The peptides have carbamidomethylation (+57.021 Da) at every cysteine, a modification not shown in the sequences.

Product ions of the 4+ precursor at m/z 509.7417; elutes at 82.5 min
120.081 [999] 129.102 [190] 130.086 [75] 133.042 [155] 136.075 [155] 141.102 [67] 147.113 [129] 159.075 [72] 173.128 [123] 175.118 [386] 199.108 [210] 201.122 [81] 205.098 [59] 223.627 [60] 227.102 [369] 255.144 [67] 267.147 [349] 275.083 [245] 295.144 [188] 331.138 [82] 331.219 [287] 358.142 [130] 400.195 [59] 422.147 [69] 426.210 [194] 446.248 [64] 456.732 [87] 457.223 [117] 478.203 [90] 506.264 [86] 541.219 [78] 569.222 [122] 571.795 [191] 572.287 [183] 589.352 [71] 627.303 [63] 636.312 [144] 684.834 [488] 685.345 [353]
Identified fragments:
175.118	y(1)
331.219	y(2)
446.248	y(3)
223.627	y(3)(2+)
400.195	y(6)(2+)
456.732	y(7)(2+)
506.264	y(8)(2+)
571.795	y(9)(2+)
636.312	y(10)(2+)
684.834	y(11)(2+)
295.144	b(2)
569.222	b(5)
627.303	y(10)-18(2+)
267.147	a(2)
541.219	a(5)
199.108	int PE-28
205.098	int FG
227.102	int PE
275.083	int GGC
358.142	int PEM
422.147	int FGGC
120.081	immonium F
133.042	immonium C(cam)
Top hit: FFGGCVPEMVLTHDDRR
Assignment confidence: 0.99
Modifications: only the fixed ones
Molecular formula: C88H134N26O26S2
Calculated monoisotopic mass: 2034.9404 Da
Precursor mass error: -1.3 ppm
Bond coverage: 11 of 16
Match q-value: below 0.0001

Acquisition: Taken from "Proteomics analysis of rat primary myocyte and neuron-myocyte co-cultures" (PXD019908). Organism of origin: Rattus norvegicus. The enzyme used for digestion was trypsin. These spectra were measured on Q Exactive.